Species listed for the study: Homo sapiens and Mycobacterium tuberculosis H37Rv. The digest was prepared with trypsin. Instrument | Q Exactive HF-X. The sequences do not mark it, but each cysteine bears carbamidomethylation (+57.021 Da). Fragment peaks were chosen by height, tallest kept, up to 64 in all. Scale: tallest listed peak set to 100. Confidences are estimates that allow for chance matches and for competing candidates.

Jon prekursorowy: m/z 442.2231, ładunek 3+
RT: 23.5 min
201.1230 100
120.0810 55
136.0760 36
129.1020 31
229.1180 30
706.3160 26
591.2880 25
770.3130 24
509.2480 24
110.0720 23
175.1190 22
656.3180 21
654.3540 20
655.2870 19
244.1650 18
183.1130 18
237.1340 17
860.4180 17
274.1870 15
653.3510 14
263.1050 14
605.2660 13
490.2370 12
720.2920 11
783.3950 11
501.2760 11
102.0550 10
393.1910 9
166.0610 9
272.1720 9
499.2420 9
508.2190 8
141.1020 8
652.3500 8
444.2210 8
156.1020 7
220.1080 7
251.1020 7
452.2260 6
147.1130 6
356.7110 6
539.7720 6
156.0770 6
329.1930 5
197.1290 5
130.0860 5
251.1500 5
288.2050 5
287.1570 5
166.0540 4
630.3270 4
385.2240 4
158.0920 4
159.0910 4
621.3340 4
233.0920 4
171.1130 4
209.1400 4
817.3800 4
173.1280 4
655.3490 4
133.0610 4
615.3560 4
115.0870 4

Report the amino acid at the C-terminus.
That is lysine (K).

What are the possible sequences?
DIVHTEGPMTPK
P(correct): 0.99
Also possible: none

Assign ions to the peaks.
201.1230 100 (a2)
120.0810 55 (n/a)
136.0760 36 (n/a)
129.1020 31 (y1-H2O)
229.1180 30 (b2)
706.3160 26 (n/a)
591.2880 25 (n/a)
770.3130 24 (n/a)
509.2480 24 (n/a)
110.0720 23 (imm H)
175.1190 22 (n/a)
656.3180 21 (n/a)
654.3540 20 (n/a)
655.2870 19 (n/a)
244.1650 18 (y2)
183.1130 18 (n/a)
237.1340 17 (n/a)
860.4180 17 (y8)
274.1870 15 (n/a)
653.3510 14 (n/a)
263.1050 14 (n/a)
605.2660 13 (n/a)
490.2370 12 (y9-H2O^2)
720.2920 11 (n/a)
783.3950 11 (n/a)
501.2760 11 (n/a)
102.0550 10 (imm E)
393.1910 9 (n/a)
166.0610 9 (n/a)
272.1720 9 (n/a)
499.2420 9 (y9^2)
508.2190 8 (n/a)
141.1020 8 (n/a)
652.3500 8 (n/a)
444.2210 8 (n/a)
156.1020 7 (n/a)
220.1080 7 (n/a)
251.1020 7 (n/a)
452.2260 6 (n/a)
147.1130 6 (y1)
356.7110 6 (n/a)
539.7720 6 (y10-H2O^2)
156.0770 6 (n/a)
329.1930 5 (n/a)
197.1290 5 (n/a)
130.0860 5 (y1-NH3)
251.1500 5 (n/a)
288.2050 5 (n/a)
287.1570 5 (y5^2)
166.0540 4 (n/a)
630.3270 4 (y6)
385.2240 4 (n/a)
158.0920 4 (n/a)
159.0910 4 (n/a)
621.3340 4 (n/a)
233.0920 4 (n/a)
171.1130 4 (n/a)
209.1400 4 (n/a)
817.3800 4 (n/a)
173.1280 4 (n/a)
655.3490 4 (n/a)
133.0610 4 (n/a)
615.3560 4 (n/a)
115.0870 4 (n/a)

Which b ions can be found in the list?
b2.

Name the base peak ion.
The signal at m/z 201.1230 is annotated a2: the first 2 residues (DI), charge 1+, minus CO.